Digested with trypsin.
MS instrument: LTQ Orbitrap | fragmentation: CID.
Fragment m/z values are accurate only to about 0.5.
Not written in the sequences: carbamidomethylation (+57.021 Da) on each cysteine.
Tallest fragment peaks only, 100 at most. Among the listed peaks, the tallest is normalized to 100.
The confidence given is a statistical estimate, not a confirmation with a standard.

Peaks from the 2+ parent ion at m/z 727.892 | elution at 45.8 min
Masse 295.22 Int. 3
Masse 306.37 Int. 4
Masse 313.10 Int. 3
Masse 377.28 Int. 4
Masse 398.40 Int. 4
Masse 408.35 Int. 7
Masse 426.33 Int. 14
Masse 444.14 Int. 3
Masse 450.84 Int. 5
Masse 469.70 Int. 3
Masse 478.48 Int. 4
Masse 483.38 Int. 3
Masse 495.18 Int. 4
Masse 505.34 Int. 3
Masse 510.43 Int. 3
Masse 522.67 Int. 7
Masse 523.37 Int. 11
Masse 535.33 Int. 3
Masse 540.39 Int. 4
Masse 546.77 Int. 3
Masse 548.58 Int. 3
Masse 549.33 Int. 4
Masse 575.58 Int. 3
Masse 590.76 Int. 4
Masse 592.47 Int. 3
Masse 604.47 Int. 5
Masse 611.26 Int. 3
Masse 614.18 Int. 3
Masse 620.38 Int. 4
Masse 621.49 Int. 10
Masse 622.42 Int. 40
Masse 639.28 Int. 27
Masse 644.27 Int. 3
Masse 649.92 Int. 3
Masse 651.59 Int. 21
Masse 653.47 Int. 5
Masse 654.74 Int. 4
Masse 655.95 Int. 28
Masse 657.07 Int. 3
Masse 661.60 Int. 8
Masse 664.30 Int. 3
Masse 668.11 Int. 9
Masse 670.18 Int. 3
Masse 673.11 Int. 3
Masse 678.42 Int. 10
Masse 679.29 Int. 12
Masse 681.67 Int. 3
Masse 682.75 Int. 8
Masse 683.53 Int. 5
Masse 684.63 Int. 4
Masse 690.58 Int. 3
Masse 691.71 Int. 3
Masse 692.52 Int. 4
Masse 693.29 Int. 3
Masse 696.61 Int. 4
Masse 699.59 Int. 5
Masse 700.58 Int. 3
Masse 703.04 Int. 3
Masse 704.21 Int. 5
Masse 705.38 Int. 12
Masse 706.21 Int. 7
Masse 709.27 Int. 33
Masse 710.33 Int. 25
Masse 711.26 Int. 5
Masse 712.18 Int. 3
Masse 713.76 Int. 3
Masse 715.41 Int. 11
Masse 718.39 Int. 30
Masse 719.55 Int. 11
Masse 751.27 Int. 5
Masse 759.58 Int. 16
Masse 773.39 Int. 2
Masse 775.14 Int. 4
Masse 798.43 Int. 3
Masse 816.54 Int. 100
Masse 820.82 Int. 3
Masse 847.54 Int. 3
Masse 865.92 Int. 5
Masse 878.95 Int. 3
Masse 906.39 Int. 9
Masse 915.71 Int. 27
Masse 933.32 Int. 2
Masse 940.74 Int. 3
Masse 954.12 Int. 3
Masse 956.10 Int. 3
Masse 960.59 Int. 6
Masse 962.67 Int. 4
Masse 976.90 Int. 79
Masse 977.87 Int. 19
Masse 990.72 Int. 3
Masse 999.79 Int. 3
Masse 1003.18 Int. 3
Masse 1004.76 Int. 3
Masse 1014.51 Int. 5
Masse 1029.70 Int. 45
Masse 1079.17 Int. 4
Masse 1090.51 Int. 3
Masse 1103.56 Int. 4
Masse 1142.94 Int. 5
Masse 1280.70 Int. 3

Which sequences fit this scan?
SGPALNVGPIATAMR
Estimated confidence: 0.99

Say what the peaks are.
295.22 -> b4-H2O, 306.37 -> y2, 377.28 -> y3, 398.40 -> a5, 408.35 -> b5-H2O, 426.33 -> b5, 478.48 -> y4, 523.37 -> b6-NH3, 540.39 -> b6, 549.33 -> y5, 621.49 -> b7-H2O, 622.42 -> b7-NH3, 639.28 -> b7, 655.95 -> y13++, 678.42 -> b8-H2O, 679.29 -> b8-NH3, 696.61 -> b8, 759.58 -> y7, 816.54 -> y8, 906.39 -> b10, 915.71 -> y9, 960.59 -> b11-NH3, 1029.70 -> y10, 1280.70 -> b14

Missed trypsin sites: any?
There are none.

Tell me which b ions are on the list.
b5, b6, b7, b8, b10 and b14.

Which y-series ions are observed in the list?
y2, y3, y4, y5, y7, y8, y9, y10 and y13.

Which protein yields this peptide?
Kinesin-like protein (Tb10.61.1750, Q388B7), residues 394 to 408.